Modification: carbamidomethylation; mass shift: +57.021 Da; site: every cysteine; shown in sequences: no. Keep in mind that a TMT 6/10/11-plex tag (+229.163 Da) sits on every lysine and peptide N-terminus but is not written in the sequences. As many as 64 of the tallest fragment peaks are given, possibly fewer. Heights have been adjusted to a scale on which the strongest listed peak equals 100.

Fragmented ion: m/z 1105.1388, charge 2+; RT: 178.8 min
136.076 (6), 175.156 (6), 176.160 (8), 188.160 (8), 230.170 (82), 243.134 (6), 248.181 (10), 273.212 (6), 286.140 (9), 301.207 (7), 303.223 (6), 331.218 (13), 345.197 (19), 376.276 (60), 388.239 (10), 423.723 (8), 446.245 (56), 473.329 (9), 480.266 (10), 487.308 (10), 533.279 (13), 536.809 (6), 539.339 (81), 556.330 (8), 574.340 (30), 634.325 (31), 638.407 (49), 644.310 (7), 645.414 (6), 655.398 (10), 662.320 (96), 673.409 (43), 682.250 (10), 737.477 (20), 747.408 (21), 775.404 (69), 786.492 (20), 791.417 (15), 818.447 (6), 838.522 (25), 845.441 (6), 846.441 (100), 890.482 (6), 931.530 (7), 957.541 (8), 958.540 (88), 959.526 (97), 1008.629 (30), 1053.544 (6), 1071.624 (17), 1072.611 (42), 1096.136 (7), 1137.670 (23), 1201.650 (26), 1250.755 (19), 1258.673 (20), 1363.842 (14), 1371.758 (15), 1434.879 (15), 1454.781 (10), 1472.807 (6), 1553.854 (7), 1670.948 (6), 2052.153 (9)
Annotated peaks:
- 376.28: y(1) +K
- 539.34: y(2) +Y
- 638.41: y(3) +V
- 737.48: y(4) +V
- 838.52: y(5) +T
- 1008.63: y(7) +GL
- 1137.67: y(8) +E
- 1250.76: y(9) +L
- 1363.84: y(10) +L
- 1434.88: y(11) +A
- 331.22: b(1) +T
- 446.25: b(2) +D
- 533.28: b(3) +S
- 662.32: b(4) +E
- 775.40: b(5) +I
- 846.44: b(6) +A
- 959.53: b(7) +L
- 1072.61: b(8) +L
- 1201.65: b(9) +E
- 1258.67: b(10) +G
- 1371.76: b(11) +L
- 1472.81: b(12) +T
- 1670.95: b(14) +VV
- 931.53: y(15)-NH3++
- 644.31: b(4)-H2O
- 1553.85: b(13)-H2O
- 303.22: a(1)
- 634.33: a(4)
- 747.41: a(5)
- 818.45: a(6)
- 1096.14: precursor-H2O++
- 243.13: internal EI
- 136.08: imm. Y
- 230.17: intact tag
Interpretation: TDSEIALLEGLTVVYK
Posterior probability: 99%
Other candidates: none found
Modified residues: only the fixed ones; Elemental formula: C95[13C]8H171N19[15N]2O31; Monoisotopic mass: 2208.2659 Da; Mass error: -1.3 ppm; Share of listed intensity explained: 72%; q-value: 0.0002; Residues the ladder does not order: none

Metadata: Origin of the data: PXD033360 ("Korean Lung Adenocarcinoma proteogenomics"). Species: Homo sapiens. Sample conditions: material: lung tissue; clinical group: never-smoker lung adenocarcinoma without EGFR or ALK alteration; extract: tryptic peptides, high-pH reversed-phase fraction, global proteome; fraction: 21. Digestion enzyme: trypsin. Run on Q Exactive, fragmented with HCD.